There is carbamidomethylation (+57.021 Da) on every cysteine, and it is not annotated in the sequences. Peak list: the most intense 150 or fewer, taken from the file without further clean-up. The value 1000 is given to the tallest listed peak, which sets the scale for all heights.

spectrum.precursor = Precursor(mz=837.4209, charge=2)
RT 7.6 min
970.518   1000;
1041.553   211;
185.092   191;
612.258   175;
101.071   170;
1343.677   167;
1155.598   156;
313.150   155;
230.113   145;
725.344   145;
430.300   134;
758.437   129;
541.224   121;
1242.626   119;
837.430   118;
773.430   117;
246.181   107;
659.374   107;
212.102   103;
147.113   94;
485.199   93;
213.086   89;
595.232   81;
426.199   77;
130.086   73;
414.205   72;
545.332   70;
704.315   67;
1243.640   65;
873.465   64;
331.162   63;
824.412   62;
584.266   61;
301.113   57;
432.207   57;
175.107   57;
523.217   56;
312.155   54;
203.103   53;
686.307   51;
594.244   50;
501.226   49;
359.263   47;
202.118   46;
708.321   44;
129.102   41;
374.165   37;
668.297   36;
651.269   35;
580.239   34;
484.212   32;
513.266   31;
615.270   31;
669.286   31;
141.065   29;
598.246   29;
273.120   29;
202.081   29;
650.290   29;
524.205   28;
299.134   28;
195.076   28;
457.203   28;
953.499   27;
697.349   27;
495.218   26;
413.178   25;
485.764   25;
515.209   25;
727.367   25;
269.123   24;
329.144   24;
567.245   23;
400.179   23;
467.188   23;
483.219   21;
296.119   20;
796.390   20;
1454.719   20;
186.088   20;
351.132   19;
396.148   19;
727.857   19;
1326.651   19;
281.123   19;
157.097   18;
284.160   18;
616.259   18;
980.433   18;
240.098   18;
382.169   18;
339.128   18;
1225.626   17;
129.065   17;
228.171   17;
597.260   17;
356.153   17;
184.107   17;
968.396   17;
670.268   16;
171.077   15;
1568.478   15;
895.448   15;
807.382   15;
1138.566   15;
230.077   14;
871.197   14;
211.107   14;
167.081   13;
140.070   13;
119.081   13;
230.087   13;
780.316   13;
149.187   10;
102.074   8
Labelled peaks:
  147.113 y1
  246.181 y2
  359.263 y3
  430.300 y4
  545.332 y5
  659.374 y6
  758.437 y7
  873.465 y8
  970.518 y9
  485.764 y9 2+
  1041.553 y10
  1155.598 y11
  1242.626 y12
  1343.677 y13
  203.103 b2
  331.162 b3
  432.207 b4
  704.315 b7
  129.102 y1-H2O
  130.086 y1-NH3
  228.171 y2-H2O
  953.499 y9-NH3
  1138.566 y11-NH3
  1326.651 y13-NH3
  1454.719 y14-NH3
  727.367 y14-H2O 2+
  727.857 y14-NH3 2+
  185.092 b2-H2O
  313.150 b3-H2O
  501.226 b5-H2O
  615.270 b6-H2O
  616.259 b6-NH3
  686.307 b7-H2O
  175.107 a2
  186.088 int(NA)
  202.081 int(SN)
  202.118 int(TQ-CO)
  212.102 int(TQ-H2O)
  213.086 int(PD)
  230.077 int(ND)
  230.113 int(TQ)
  273.120 int(SNA)
  301.113 int(NDA)
  312.155 int(PDV)
  329.144 int(DVN)
  374.165 int(TSNA)
  400.179 int(VNDA)
  426.199 int(PDVN)
  541.224 int(PDVND)
  612.258 int(PDVNDA)
  101.071 imm Q
  102.074 imm Q iso1
  1243.640 y12 iso1
What it could be:
* TTQTSNAPDVNDAIVK, almost certain, 99%
Mods: none
Precursor error: +0.3 ppm
Explained intensity: 71%
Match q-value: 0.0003
Order not fixed by the main ion series: none

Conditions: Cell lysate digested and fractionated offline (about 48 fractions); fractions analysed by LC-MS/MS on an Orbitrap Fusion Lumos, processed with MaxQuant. The protein sample was treated with trypsin for digestion. These spectra were measured on Orbitrap Fusion Lumos.